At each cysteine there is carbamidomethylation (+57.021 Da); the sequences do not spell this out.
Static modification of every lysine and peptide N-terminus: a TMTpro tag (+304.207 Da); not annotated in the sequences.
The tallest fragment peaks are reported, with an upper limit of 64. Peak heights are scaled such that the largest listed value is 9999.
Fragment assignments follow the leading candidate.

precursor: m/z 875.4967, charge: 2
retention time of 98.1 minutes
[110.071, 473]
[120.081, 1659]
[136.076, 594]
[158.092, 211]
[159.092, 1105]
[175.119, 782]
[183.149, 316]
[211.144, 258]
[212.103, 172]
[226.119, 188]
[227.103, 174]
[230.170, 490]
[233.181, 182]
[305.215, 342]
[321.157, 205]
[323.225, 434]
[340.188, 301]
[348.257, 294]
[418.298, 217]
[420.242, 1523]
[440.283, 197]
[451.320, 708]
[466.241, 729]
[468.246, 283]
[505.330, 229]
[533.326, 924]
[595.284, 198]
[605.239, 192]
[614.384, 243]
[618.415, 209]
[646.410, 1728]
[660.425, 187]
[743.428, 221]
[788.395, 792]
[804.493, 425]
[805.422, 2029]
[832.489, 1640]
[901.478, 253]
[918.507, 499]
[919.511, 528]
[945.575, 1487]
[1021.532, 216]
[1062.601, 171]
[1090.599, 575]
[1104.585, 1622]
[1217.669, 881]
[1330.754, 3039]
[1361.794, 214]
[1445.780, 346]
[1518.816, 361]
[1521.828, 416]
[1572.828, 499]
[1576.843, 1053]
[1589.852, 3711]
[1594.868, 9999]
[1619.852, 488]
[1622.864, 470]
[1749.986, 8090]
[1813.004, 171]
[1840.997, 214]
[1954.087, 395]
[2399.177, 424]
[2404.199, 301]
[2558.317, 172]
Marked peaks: 175.12 y1; 466.24 y3; 595.28 y4; 805.42 y6; 918.51 y7; 1104.59 y8; 1217.67 y9; 1330.75 y10; 420.24 b1; 533.33 b2; 646.41 b3; 832.49 b4; 945.58 b5; 158.09 y1-NH3; 321.16 y2-NH3; 788.40 y6-NH3; 901.48 y7-NH3; 505.33 a2; 618.42 a3; 804.49 a4; 1749.99 prec; 340.19 int. PIE; 468.25 int. PIEQ; 136.08 imm(Y); 159.09 imm(W); 305.22 whole tag; 919.51 y7 13C
Call: DLLWLPIEQYR
ID confidence: firm, 99%
Mods: only the fixed ones
Molecular formula: C77[13C]7H129N17[15N]2O21
Explained intensity: 53%
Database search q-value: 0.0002
Protein's organism: Rattus norvegicus
Precursor neutral mass: 1748.979 Da

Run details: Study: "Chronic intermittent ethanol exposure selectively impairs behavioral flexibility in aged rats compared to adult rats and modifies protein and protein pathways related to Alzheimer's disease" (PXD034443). Sample: Rattus norvegicus. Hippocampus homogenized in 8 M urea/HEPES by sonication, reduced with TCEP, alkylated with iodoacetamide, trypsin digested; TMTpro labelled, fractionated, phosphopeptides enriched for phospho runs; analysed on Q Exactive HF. Sample conditions: material: hippocampus; time: young adult (8 weeks old at start); tmt mix: ethanol gavage and water gavage rats; fraction: 10. Protein digestion was performed with trypsin. Run on Q Exactive HF.